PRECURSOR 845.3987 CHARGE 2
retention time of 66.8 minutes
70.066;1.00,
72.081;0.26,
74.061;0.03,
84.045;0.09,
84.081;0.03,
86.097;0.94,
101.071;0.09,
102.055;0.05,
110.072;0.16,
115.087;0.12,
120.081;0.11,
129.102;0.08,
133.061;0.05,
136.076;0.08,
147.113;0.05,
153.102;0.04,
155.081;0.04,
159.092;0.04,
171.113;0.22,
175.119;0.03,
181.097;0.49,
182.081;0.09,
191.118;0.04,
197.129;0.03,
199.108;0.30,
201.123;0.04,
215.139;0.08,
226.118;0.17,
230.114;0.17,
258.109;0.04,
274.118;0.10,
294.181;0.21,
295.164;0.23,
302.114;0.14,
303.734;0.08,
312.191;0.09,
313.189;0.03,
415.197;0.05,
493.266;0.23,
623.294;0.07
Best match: DWLAHFDSPQPTLY
Reliability: moderate
Assigned peaks:
imm(P)	70.066
imm(T)	74.061
imm(Q-NH3)	84.045
imm(L/I)	86.097
imm(Q)	101.071
imm(H)	110.072
imm(F)	120.081
imm(Y)	136.076
imm(W)	159.092
PT-CO internal	171.113
PT-H2O internal	181.097
y1+	182.081
TL-H2O internal	197.129
PT internal	199.108
TL internal	215.139
PQ internal	226.118
a2+	274.118
PTL-H2O internal	294.181
y2+	295.164
b2+	302.114
PTL internal	312.191
b3+	415.197
y4+	493.266
b5+	623.294

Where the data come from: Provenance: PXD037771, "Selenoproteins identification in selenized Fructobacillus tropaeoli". The sample was taken from Fructobacillus tropaeoli. Conditions of this sample: strain: CRL 2034; material: cell-free extract; medium: MRSf; time: 24 h growth; extract: size-exclusion chromatography selenium peak fraction, trypsin digest. The proteins were cleaved with trypsin. The peptide ions were fragmented by HCD; the mass spectrometer was Q Exactive HF.